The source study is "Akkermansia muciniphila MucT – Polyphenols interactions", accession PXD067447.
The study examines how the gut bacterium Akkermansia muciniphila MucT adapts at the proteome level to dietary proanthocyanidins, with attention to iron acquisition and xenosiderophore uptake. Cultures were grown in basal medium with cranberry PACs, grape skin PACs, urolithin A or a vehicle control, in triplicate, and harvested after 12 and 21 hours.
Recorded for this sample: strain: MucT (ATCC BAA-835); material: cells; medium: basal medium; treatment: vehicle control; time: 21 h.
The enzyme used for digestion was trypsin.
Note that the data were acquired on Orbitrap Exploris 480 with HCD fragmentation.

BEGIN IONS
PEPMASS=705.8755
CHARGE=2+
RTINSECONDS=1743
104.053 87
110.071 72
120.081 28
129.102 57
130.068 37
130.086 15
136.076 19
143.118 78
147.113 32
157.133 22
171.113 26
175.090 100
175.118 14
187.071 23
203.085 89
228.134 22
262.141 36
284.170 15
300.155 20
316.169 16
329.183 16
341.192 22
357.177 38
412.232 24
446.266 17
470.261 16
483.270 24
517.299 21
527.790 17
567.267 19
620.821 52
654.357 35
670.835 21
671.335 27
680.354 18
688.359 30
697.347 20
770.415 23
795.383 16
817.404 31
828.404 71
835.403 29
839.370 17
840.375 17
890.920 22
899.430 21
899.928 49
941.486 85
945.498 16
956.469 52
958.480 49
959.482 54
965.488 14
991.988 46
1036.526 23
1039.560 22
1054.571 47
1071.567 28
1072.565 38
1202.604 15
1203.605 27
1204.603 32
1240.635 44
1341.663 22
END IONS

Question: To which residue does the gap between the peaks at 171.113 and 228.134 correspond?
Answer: Observed 57.021, residue mass 57.021, matched to glycine (G).

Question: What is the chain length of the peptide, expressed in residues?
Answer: Residues: 13.

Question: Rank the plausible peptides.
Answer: GIGEILC[+71.0371]HAAIDK
Probability correct: 0.90

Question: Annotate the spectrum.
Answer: {"y8": 941.49, "a2": 143.12, "immonium H": 110.07, "y7": 828.40, "y1-H2O": 129.10, "y11(2+)": 620.82, "y9": 1054.57, "y11": 1240.64, "b4": 357.18, "y2": 262.14, "y6": 654.36, "y1": 147.11, "b2": 171.11, "b10": 1036.53, "b3": 228.13, "y5": 517.30, "internal IGE": 300.16, "y4": 446.27, "y9(2+)": 527.79, "b5": 470.26, "a4": 329.18, "y1-NH3": 130.09, "b9": 965.49}

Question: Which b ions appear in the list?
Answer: b2, b3, b4, b5, b9 and b10.